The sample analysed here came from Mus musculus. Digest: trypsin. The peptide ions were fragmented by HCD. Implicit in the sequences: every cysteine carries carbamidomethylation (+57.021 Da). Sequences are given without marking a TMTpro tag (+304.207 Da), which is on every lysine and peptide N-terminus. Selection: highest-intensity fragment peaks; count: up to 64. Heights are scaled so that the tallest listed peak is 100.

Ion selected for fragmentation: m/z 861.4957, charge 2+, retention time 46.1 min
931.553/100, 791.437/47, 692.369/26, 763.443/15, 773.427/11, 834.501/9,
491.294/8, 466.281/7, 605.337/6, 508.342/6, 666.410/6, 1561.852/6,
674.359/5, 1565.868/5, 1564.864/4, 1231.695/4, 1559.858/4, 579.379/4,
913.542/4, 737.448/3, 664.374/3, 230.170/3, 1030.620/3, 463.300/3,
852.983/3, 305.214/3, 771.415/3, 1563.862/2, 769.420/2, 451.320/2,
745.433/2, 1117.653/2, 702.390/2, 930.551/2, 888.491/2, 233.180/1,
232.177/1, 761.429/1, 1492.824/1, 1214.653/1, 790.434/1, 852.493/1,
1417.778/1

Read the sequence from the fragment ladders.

Precursor record: m/z 861.4957 | charge 2+ | neutral mass 1720.977 Da.

Start at 19.018 (water plus a proton) and follow the y series from the C-terminus:
y1 451.320: +432.302 = K(+304.21)
y2 508.342: +57.022 = G
y3 579.379: +71.037 = A
y4 666.410: +87.031 = S
y5 737.448: +71.038 = A
y6 834.501: +97.053 = P
y7 931.553: +97.052 = P
y8 1030.620: +99.067 = V
y9 1117.653: +87.033 = S
y10 1231.695: +114.042 = N
Going from the last y ion to the whole peptide (MH+): 490.29 = W with the terminal +304.21

b fragments, read from the N-terminus, starting with one proton (1.007):
b1 491.294: +490.287 = W with the terminal +304.21
b2 605.337: +114.043 = N
b3 692.369: +87.032 = S
b4 791.437: +99.068 = V
b5 888.491: +97.054 = P
b(n) 1214.653: +326.162 = an open gap
Interval from the last b ion to the full peptide (MH+ less H2O): 489.32 = a gap (could be G + K(+304.21), in either order)

Match: WNSVPPASAGK, calculated mass 1720.976 Da.

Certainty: 0.99
Fragment assignments: {"305.214": "intact tag", "451.320": "y1", "463.300": "a1", "466.281": "y7++", "491.294": "b1", "508.342": "y2", "579.379": "y3", "605.337": "b2", "664.374": "a3", "666.410": "y4", "674.359": "b3-H2O", "692.369": "b3", "737.448": "y5", "763.443": "a4", "773.427": "b4-H2O", "791.437": "b4", "834.501": "y6", "852.493": "parent-H2O++", "852.983": "parent-NH3++", "888.491": "b5", "913.542": "y7-H2O", "931.553": "y7", "1030.620": "y8", "1117.653": "y9", "1214.653": "b9", "1231.695": "y10"}